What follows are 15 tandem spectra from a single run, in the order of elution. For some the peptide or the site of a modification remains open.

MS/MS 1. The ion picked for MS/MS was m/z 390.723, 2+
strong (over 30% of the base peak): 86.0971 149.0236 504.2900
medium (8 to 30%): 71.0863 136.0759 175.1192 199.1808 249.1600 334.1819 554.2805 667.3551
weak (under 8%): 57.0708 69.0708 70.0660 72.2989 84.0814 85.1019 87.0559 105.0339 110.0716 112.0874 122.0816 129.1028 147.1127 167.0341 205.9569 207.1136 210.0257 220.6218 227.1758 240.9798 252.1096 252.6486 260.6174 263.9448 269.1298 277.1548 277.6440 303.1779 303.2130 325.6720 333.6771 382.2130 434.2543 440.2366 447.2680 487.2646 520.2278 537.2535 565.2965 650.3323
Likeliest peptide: IYGGSKR
Est. probability: 99%
Chemical formula: C34H57N11O10
Bond coverage: 5 of 6
Annotated peaks: 84.0814 = imm K-NH3; 86.0971 = imm L/I; 112.0874 = imm R-NH3; 136.0759 = imm Y; 175.1192 = y1; 249.1600 = a2; 252.6486 = y5 2+; 277.1548 = b2; 303.2130 = y2; 382.2130 = parent-NH3 2+; 447.2680 = y4; 487.2646 = y5-NH3; 504.2900 = y5; 650.3323 = y6-NH3; 667.3551 = y6

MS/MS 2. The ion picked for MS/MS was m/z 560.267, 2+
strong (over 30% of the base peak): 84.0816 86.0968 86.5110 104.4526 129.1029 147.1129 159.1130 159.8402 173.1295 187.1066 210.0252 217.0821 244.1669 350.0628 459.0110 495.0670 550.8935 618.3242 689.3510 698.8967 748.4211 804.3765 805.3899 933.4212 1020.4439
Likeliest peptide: VSEDAEVQSR
Est. probability: 99%
Chemical formula: C44H74N14O20
Bond coverage: 5 of 9
Annotated peaks: 159.1130 = a2; 187.1066 = b2; 618.3242 = y5; 689.3510 = y6; 804.3765 = y7; 933.4212 = y8; 1020.4439 = y9

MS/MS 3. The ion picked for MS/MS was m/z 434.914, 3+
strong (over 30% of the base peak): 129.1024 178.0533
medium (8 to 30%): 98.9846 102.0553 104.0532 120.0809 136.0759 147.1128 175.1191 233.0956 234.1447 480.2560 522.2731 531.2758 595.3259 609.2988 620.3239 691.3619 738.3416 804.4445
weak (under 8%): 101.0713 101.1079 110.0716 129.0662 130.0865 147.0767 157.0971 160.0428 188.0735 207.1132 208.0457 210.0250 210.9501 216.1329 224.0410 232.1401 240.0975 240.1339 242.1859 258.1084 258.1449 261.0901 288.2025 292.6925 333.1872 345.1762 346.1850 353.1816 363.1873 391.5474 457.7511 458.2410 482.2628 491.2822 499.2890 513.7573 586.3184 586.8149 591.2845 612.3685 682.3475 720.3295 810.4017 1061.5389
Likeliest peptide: LKEQLAEKESK
Est. probability: 99%
Chemical formula: C56H99N15O20
Bond coverage: 9 of 10
Annotated peaks: 101.0713 = imm Q; 101.1079 = imm K; 102.0553 = imm E; 129.1024 = y1-H2O; 130.0865 = y1-NH3; 147.1128 = y1; 216.1329 = y2-H2O; 234.1447 = y2; 242.1859 = b2; 345.1762 = y3-H2O; 346.1850 = y6 2+; 363.1873 = y3; 457.7511 = y8-H2O 2+; 458.2410 = y8-NH3 2+; 482.2628 = b4-NH3; 491.2822 = y4; 499.2890 = b4; 522.2731 = y9-H2O 2+; 531.2758 = y9 2+; 586.3184 = y10-H2O 2+; 586.8149 = y10-NH3 2+; 595.3259 = y10 2+; 612.3685 = b5; 620.3239 = y5; 691.3619 = y6; 804.4445 = y7; 1061.5389 = y9

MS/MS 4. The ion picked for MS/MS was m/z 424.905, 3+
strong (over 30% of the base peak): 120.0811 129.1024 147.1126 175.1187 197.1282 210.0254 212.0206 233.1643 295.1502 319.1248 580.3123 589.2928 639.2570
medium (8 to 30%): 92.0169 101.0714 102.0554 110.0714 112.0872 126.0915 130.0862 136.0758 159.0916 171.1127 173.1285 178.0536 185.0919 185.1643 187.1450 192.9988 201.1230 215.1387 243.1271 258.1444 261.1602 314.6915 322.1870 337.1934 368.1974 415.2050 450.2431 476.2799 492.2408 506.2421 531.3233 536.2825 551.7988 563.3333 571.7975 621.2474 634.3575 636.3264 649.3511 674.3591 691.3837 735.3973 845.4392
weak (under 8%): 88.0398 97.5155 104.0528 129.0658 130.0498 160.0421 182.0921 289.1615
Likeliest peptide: IGNRVQESTLR
Est. probability: 90%
Chemical formula: C52H93N19O18
Bond coverage: 4 of 10
Source protein: EP1-like glycoprotein 3 (At1g78850, Q9ZVA4)
Annotated peaks: 101.0714 = imm Q; 102.0554 = imm E; 112.0872 = imm R-NH3; 171.1127 = b2; 175.1187 = y1; 476.2799 = y4; 551.7988 = y9 2+; 571.7975 = y10-NH3 2+; 580.3123 = y10 2+

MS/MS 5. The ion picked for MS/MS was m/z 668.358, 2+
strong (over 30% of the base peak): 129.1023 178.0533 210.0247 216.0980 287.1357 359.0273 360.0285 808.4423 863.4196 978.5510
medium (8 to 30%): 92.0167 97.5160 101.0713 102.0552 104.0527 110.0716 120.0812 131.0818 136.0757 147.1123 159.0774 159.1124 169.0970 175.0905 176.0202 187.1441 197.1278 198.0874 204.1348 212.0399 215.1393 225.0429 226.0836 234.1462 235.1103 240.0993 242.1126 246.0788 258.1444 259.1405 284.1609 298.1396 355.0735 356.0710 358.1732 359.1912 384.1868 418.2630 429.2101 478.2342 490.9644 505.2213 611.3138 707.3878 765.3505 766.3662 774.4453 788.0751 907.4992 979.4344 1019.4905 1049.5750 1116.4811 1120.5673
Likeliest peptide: ASGAAAVTSTTLASK
Est. probability: 99%
Chemical formula: C55H98N16O22
Bond coverage: 10 of 14
Annotated peaks: 129.1023 = y1-H2O; 131.0818 = a2; 147.1123 = y1; 159.0774 = b2; 198.0874 = b3-H2O; 216.0980 = b3; 234.1462 = y2; 259.1405 = a4; 287.1357 = b4; 358.1732 = b5; 359.1912 = internal-AVTS; 418.2630 = y4; 429.2101 = b6; 611.3138 = b8-H2O; 707.3878 = y7; 808.4423 = y8; 907.4992 = y9; 978.5510 = y10; 1049.5750 = y11

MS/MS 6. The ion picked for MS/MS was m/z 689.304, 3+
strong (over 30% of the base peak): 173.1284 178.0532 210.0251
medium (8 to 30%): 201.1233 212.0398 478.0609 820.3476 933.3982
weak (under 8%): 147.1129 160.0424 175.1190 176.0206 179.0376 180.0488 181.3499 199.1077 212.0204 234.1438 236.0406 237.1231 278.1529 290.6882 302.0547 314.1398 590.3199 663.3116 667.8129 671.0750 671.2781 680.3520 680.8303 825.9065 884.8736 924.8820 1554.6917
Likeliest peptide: TVPEAC(cam)NVKC(cam)EDANAEMK
Est. probability: 90%
Chemical formula: C82H136N24O32S3
Bond coverage: 6 of 17
Annotated peaks: 147.1129 = y1; 173.1284 = a2; 201.1233 = b2; 278.1529 = y2; 663.3116 = y6; 671.2781 = internal-PEAC(cam)NV; 820.3476 = y14 2+; 884.8736 = y15 2+; 924.8820 = y16-NH3 2+; 933.3982 = y16 2+

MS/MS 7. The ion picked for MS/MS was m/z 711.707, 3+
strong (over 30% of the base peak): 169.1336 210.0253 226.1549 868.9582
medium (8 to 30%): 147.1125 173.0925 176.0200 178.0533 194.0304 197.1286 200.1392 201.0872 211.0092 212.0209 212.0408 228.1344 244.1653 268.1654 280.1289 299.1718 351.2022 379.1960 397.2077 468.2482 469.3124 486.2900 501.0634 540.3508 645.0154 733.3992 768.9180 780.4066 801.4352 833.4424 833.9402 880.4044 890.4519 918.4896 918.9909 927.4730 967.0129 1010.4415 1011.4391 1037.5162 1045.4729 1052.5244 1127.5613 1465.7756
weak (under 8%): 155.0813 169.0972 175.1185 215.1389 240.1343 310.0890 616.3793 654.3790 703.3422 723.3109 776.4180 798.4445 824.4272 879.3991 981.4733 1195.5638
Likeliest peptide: EAPVAEAPKLAEEEEAPKPK
Est. probability: 99%
Chemical formula: C94H153N23O33
Bond coverage: 13 of 19
Source protein: Probable elongation factor 1-gamma 1 (At1g09640, O04487)
Annotated peaks: 147.1125 = y1; 173.0925 = a2; 201.0872 = b2; 226.1549 = y2-H2O; 244.1653 = y2; 268.1654 = internal-APV; 280.1289 = b3-H2O; 379.1960 = b4-H2O; 397.2077 = b4; 468.2482 = b5; 469.3124 = y4; 540.3508 = y5; 645.0154 = y18 3+; 733.3992 = y13 2+; 768.9180 = y14 2+; 798.4445 = y7; 824.4272 = y15-H2O 2+; 833.4424 = y15 2+; 833.9402 = y15 2+ M+1; 868.9582 = y16 2+; 918.4896 = y17 2+; 918.9909 = y17 2+ M+1; 927.4730 = y8; 967.0129 = y18 2+; 1127.5613 = y10; 1465.7756 = y13

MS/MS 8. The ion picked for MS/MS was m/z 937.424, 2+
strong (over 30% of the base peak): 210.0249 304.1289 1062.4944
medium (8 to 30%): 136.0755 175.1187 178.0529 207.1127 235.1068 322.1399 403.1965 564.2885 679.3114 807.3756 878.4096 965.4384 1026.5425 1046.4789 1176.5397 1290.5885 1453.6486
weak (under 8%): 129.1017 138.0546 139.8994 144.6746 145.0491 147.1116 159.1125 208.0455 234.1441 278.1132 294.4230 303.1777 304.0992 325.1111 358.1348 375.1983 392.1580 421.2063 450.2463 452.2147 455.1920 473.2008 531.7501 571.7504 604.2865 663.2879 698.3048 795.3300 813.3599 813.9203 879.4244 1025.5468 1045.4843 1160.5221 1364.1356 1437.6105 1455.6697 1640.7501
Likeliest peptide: SFSVYNNPSAQDNFQR
Est. probability: 99%
Chemical formula: C81H116N24O28
Bond coverage: 14 of 15
Annotated peaks: 136.0755 = imm Y; 175.1187 = y1; 207.1127 = a2; 235.1068 = b2; 278.1132 = internal-YN; 303.1777 = y2; 304.1289 = b3-H2O; 322.1399 = b3; 358.1348 = internal-QDN; 392.1580 = internal-YNN; 403.1965 = b4-H2O; 421.2063 = b4; 450.2463 = y3; 531.7501 = y9 2+; 564.2885 = y4; 679.3114 = y5; 698.3048 = b6; 795.3300 = b7-NH3; 807.3756 = y6; 878.4096 = y7; 965.4384 = y8; 1062.4944 = y9; 1176.5397 = y10; 1290.5885 = y11; 1453.6486 = y12

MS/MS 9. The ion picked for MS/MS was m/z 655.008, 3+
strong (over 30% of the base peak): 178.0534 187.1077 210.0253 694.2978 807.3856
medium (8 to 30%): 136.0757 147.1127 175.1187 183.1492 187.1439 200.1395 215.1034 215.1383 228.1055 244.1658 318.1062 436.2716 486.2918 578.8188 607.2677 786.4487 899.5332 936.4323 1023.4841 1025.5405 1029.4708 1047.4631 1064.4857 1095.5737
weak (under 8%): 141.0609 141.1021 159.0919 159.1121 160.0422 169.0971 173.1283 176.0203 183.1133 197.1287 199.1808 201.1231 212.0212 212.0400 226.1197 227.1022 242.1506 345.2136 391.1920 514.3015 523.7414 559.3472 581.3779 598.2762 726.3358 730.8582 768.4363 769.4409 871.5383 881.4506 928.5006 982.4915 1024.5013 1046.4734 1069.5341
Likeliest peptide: IKRAESTIQELSSESER
Est. probability: 99%
Chemical formula: C80H139N25O32
Bond coverage: 8 of 16
Annotated peaks: 175.1187 = y1; 391.1920 = y3; 514.3015 = b9 2+; 523.7414 = y9-H2O 2+; 578.8188 = b10 2+; 607.2677 = y5; 694.2978 = y6; 768.4363 = b7-H2O; 786.4487 = b7; 807.3856 = y7; 871.5383 = a8; 899.5332 = b8; 936.4323 = y8; 1046.4734 = y9-H2O; 1047.4631 = y9-NH3; 1064.4857 = y9

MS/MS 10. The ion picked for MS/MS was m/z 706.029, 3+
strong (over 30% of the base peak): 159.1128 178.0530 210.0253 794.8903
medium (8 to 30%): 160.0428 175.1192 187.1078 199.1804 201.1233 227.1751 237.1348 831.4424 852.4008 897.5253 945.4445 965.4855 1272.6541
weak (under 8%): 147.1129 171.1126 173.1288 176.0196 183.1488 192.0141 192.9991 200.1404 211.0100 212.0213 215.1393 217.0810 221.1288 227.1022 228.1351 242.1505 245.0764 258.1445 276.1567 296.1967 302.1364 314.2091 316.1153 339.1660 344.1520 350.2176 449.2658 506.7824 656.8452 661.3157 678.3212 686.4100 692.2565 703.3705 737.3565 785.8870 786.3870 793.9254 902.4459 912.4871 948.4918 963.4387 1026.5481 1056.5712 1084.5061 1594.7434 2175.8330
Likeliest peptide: LLSVDPSNYDDAPVEGIRR
Est. probability: 90%
Chemical formula: C91H146N26O32
Bond coverage: 7 of 18
Annotated peaks: 175.1192 = y1; 199.1804 = a2; 227.1751 = b2; 296.1967 = b3-H2O; 302.1364 = internal-SVD; 314.2091 = b3; 449.2658 = y8 2+; 506.7824 = y9 2+; 692.2565 = internal-PSNYDD; 737.3565 = y13-H2O 2+; 785.8870 = y14-H2O 2+; 786.3870 = y14-NH3 2+; 794.8903 = y14 2+; 852.4008 = y15 2+; 897.5253 = y8; 945.4445 = y17 2+

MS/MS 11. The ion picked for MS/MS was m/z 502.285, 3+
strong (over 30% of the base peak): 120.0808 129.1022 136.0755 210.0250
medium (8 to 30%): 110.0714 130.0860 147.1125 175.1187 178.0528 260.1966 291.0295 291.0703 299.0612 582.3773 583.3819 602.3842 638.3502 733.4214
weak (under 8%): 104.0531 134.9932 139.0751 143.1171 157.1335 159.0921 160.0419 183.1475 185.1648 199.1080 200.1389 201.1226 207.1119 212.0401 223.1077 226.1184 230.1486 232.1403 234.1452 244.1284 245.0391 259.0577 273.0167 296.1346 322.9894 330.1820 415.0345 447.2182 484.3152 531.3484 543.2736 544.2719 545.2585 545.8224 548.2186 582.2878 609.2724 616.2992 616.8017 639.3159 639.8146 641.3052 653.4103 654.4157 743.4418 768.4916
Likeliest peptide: TKADIDKMATGLIK
Est. probability: 90%
Chemical formula: C65H117N17O21S
Bond coverage: 6 of 13
Annotated peaks: 104.0531 = imm M; 129.1022 = y1-H2O; 130.0860 = y1-NH3; 147.1125 = y1; 230.1486 = b2; 260.1966 = y2; 531.3484 = y5; 602.3842 = y6; 638.3502 = y12 2+; 733.4214 = y7

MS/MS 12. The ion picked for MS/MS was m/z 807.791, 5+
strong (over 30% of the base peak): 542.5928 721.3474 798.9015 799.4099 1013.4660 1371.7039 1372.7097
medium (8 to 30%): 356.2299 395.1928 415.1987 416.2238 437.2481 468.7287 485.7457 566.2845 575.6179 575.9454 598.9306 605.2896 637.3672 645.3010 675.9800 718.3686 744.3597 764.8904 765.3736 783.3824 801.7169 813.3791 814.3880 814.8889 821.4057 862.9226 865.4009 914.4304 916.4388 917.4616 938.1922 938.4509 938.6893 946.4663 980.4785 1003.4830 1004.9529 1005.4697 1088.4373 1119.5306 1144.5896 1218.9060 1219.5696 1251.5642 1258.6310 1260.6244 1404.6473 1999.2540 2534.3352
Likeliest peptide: LTAPPAEPAARPEASAHENVPNSSHVDVEDDGHSIYVR
Est. probability: 60%
Annotated peaks: 395.1928 = internal-PPAE; 416.2238 = y7 2+; 437.2481 = y3; 637.3672 = y5; 645.3010 = y11 2+; 675.9800 = y18 3+; 946.4663 = y8; 1004.9529 = y18-NH3 2+; 1013.4660 = y18 2+; 1372.7097 = b14; 1404.6473 = y12

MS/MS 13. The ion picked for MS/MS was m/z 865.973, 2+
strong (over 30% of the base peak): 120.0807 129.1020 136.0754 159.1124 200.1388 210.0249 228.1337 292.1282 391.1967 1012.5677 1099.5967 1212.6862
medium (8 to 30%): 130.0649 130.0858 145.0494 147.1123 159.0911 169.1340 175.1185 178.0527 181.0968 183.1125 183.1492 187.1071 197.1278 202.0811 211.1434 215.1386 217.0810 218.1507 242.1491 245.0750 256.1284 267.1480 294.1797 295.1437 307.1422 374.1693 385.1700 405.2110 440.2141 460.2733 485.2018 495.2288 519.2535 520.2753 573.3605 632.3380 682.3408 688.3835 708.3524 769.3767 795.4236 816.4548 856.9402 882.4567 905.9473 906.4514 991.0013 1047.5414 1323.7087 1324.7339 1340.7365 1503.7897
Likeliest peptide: NLYQLSPVQDLELAK
Est. probability: 99%
Chemical formula: C78H127N19O25
Bond coverage: 11 of 14
Annotated peaks: 129.1020 = y1-H2O; 130.0858 = y1-NH3; 136.0754 = imm Y; 147.1123 = y1; 169.1340 = internal-PV-CO; 197.1278 = internal-PV; 200.1388 = a2; 218.1507 = y2; 228.1337 = b2; 242.1491 = internal-QL; 292.1282 = internal-YQ; 374.1693 = b3-NH3; 391.1967 = b3; 405.2110 = internal-LYQ; 440.2141 = internal-PVQD; 460.2733 = y4; 519.2535 = b4; 573.3605 = y5; 632.3380 = b5; 682.3408 = internal-PVQDLE; 688.3835 = y6; 816.4548 = y7; 1012.5677 = y9; 1099.5967 = y10; 1212.6862 = y11; 1323.7087 = y12-NH3; 1340.7365 = y12; 1503.7897 = y13

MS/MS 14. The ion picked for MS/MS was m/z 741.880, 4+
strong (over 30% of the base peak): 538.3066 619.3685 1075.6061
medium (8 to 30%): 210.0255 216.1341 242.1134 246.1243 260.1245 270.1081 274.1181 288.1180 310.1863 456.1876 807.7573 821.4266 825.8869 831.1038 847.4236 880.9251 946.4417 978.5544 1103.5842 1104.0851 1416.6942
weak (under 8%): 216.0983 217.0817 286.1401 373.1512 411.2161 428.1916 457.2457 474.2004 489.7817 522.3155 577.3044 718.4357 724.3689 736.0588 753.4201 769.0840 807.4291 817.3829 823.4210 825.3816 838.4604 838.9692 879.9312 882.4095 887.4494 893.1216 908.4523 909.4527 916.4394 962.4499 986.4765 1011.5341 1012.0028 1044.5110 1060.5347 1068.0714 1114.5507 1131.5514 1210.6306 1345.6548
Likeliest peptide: (ac)-SASWADVADSEKAVSQSKPPYVPPHLR
Est. probability: 99%
Chemical formula: C132H202N36O42
Bond coverage: 14 of 26
Annotated peaks: 216.0983 = internal-SQ; 216.1341 = internal-SK; 217.0817 = internal-SE; 246.1243 = internal-SW-CO; 260.1245 = a3; 270.1081 = b3-H2O; 274.1181 = internal-SW; 286.1401 = internal-ADV; 288.1180 = b3; 310.1863 = y5 2+; 373.1512 = internal-WAD; 456.1876 = b4-H2O; 457.2457 = internal-PPYV; 474.2004 = b4; 489.7817 = y8 2+; 522.3155 = y4; 538.3066 = y9 2+; 619.3685 = y5; 718.4357 = y6; 736.0588 = y20 3+; 753.4201 = y13 2+; 769.0840 = y21 3+; 807.4291 = y22 3+; 807.7573 = y22 3+ M+1; 831.1038 = y23 3+; 838.4604 = y15 2+; 838.9692 = y15 2+ M+1; 847.4236 = b24 3+; 893.1216 = y24 3+; 978.5544 = y8; 1068.0714 = y19 2+; 1075.6061 = y9; 1103.5842 = y20 2+; 1104.0851 = y20 2+ M+1; 1210.6306 = y22 2+

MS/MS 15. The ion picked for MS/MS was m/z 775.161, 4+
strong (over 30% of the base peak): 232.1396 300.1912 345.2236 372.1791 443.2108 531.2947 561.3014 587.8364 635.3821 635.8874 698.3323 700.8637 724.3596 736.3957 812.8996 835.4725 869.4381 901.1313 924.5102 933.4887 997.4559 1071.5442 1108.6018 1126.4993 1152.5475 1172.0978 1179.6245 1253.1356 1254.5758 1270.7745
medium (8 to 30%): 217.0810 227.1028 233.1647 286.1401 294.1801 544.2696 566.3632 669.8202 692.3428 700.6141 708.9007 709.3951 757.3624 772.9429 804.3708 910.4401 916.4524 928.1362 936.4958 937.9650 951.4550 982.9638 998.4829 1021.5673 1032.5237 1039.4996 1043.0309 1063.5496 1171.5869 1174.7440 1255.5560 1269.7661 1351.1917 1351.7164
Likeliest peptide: SIVPPVYSIGPLHLLEKQESGEYSEIGR
Est. probability: 99%
Chemical formula: C140H221N35O44
Bond coverage: 15 of 27
Annotated peaks: 232.1396 = y2; 294.1801 = internal-VPP; 300.1912 = b3; 345.2236 = y3; 544.2696 = y5-NH3; 561.3014 = y5; 724.3596 = y6; 804.3708 = y14-NH3 2+; 812.8996 = y14 2+; 869.4381 = y15 2+; 901.1313 = y24 3+; 933.4887 = y25 3+; 937.9650 = y16 2+; 997.4559 = y9; 1043.0309 = y18 2+; 1071.5442 = y19 2+; 1126.4993 = y10; 1171.5869 = y21 2+; 1172.0978 = y21 2+ M+1; 1253.1356 = y22 2+; 1351.1917 = y24 2+

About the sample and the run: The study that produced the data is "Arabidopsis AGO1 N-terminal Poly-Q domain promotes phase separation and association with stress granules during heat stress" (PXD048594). Taxon: Arabidopsis thaliana. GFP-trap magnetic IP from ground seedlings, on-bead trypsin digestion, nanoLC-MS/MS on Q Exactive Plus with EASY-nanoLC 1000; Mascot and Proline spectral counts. Sample conditions: material: seedlings, GFP immunoprecipitate. For digestion, trypsin was used. These spectra were measured on Q Exactive Plus.